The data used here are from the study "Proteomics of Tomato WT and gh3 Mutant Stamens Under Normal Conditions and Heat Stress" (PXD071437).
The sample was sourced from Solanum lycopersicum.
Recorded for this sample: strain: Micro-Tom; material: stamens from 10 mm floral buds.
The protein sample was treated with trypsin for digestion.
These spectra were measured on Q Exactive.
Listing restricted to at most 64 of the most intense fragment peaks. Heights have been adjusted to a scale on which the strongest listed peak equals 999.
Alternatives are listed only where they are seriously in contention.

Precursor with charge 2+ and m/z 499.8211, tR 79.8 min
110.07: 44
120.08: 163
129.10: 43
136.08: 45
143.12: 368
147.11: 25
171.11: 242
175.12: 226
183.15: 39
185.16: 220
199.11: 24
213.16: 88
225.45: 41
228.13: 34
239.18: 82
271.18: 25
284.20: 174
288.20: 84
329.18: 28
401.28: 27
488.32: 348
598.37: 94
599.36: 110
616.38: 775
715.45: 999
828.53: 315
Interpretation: GLIVQSLLR
Match confidence: 99%
Other contenders: none found
PTMs: none | Calculated monoisotopic mass: 997.6284 Da | Mass error: -0.8 ppm | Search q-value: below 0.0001 | Residues whose order the peaks leave open: G1-L2
Fragment assignments: 143.12 (a2) | 171.11 (b2) | 175.12 (y1) | 185.16 (int. IV-28) | 213.16 (int. IV) | 228.13 (int. VQ) | 271.18 (y2-17) | 284.20 (b3) | 288.20 (y2) | 329.18 (int. QSL) | 401.28 (y3) | 488.32 (y4) | 599.36 (y5-17) | 616.38 (y5) | 715.45 (y6) | 828.53 (y7)